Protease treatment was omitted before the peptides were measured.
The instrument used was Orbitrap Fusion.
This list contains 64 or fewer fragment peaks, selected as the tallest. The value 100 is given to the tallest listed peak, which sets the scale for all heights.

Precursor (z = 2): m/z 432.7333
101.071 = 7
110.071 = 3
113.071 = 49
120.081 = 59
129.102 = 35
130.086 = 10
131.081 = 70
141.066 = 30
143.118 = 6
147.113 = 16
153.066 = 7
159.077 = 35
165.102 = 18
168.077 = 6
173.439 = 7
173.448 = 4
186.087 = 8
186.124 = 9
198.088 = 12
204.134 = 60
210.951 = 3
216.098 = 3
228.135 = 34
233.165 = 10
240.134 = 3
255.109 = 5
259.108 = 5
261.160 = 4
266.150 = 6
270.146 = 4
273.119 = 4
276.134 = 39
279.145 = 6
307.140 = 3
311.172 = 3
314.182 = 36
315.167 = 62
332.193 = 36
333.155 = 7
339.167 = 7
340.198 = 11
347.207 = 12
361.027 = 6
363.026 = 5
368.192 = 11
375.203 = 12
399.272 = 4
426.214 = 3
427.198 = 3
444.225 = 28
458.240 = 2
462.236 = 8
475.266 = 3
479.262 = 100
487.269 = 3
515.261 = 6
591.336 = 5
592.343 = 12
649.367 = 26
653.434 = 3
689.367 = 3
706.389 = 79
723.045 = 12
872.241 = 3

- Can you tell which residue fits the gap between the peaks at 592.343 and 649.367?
  The spacing of 57.024 matches glycine (G), whose residue mass is 57.021.

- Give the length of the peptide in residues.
  A total of 9 residues.

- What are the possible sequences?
  GTGGLFQGK, 0.99

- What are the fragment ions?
  immonium Q (101.07) | immonium F (120.08) | y1-H2O (129.10) | y1-NH3 (130.09) | a2 (131.08) | b2-H2O (141.07) | y1 (147.11) | b2 (159.08) | int QG (186.09) | y2-H2O (186.12) | b3-H2O (198.09) | y2 (204.13) | b3 (216.10) | int GGL (228.14) | int LF-CO (233.17) | y4²⁺ (240.13) | b4-H2O (255.11) | int LF (261.16) | b4 (273.12) | int FQ (276.13) | y3-H2O (314.18) | y3-NH3 (315.17) | y3 (332.19) | int FQG (333.16) | b5-H2O (368.19) | int GGLF (375.20) | y4-NH3 (462.24) | y4 (479.26) | b6-H2O (515.26) | y5 (592.34) | y6 (649.37) | y7-NH3 (689.37) | y7 (706.39)